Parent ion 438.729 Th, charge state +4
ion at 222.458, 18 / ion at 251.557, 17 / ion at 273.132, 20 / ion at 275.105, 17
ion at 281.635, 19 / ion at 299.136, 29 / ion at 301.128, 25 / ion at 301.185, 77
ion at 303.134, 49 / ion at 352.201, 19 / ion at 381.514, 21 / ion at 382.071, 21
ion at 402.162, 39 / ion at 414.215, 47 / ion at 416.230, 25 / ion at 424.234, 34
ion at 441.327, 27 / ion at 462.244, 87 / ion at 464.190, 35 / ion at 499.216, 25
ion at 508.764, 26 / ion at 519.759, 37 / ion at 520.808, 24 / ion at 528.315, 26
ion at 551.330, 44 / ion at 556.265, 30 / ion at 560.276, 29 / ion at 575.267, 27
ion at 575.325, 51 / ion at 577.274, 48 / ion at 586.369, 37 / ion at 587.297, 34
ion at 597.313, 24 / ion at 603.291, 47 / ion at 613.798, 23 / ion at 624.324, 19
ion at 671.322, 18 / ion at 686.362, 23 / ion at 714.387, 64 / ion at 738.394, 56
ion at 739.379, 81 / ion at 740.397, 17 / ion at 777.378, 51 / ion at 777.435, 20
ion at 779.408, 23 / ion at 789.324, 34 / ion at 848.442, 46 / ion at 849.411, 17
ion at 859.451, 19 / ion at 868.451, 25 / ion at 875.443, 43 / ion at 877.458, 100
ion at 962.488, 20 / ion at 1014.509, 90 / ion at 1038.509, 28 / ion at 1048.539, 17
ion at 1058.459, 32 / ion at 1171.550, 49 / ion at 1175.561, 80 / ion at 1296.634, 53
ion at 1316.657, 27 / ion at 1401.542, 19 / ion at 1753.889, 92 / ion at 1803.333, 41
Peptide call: QLT[Dehydrated]HIYHYYIHGPK
Probability: 75%
Next best: something unlisted (prob. 25%)
Observed mass: 1750.887 Da
Assigned peaks: y7 = 877.46, y8 = 1014.51, b4 = 462.24, y3 = 301.19, y6 = 714.39, b6 = 738.39, b10-H2O = 1296.63, b5 = 575.33, int(IYHY) = 577.27, y5 = 551.33, b7 = 875.44, b8²⁺ = 519.76, int(YHY) = 464.19, b8 = 1038.51

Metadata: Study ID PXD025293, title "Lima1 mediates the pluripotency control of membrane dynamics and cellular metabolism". Organism of origin: Mus musculus. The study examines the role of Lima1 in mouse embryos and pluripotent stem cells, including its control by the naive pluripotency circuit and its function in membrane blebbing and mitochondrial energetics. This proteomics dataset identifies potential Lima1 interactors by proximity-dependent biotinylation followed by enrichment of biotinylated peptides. Sample details: treatment: proximity-dependent biotinylation of Lima1 interactors; extract: anti-biotin antibody enrichment of biotinylated peptides. The digestion used trypsin. MS instrument: timsTOF Pro. Processing: isotope clusters collapsed and converted to charge 1; other peaks left as measured.